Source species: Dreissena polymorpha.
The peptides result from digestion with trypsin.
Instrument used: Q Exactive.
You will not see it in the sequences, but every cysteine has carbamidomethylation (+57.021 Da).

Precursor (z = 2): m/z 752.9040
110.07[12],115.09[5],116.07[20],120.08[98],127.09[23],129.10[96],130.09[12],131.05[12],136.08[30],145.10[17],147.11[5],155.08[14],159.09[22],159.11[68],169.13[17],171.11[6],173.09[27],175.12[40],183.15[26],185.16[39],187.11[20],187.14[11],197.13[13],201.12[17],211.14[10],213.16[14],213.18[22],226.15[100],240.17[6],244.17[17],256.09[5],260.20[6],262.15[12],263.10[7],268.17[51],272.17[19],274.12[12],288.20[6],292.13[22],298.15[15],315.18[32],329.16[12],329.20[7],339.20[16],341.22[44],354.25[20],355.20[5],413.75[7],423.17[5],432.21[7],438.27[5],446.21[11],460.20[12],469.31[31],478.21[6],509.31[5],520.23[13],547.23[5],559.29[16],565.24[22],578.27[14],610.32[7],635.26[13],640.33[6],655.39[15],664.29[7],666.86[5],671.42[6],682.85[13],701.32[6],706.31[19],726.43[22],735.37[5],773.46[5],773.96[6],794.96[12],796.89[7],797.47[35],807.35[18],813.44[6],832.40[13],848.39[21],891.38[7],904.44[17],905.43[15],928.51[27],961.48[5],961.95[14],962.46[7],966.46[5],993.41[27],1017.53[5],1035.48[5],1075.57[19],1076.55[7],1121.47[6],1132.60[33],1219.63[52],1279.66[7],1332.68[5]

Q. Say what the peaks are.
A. y1+ +P = 116.07 | y2+ +K = 244.17 | y3+ +P = 341.22 | y4+ +K = 469.31 | y5+ +W = 655.39 | y6+ +A = 726.43 | y7+ +A = 797.47 | y8+ +M = 928.51 | y9+ +F = 1075.57 | y10+ +G = 1132.60 | y11+ +S = 1219.63 | y11++ = 610.32 | y12++ +I = 666.86 | b2+ +AT = 173.09 | y2-H2O+ = 226.15 | b2-H2O+ = 155.08 | b3-H2O+ = 268.17 | b4-H2O+ = 355.20 | b6-H2O+ = 559.29 | b9-H2O+ = 832.40 | a2+ = 145.10 | MAA internal = 274.12 | SGF internal = 292.13 | KPK internal = 354.25 | SGFM internal = 423.17 | MAAW internal = 460.20 | immonium F = 120.08 | immonium W = 159.09

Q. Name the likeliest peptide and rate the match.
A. ATISGFMAAWKPKP
ID confidence: high, 99%
Other possibilities: -

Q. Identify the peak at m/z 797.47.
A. The annotation at m/z 797.47 is y7+, which stands for the last 7 residues (AAWKPKP), charge 1+.

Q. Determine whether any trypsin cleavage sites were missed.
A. Zero.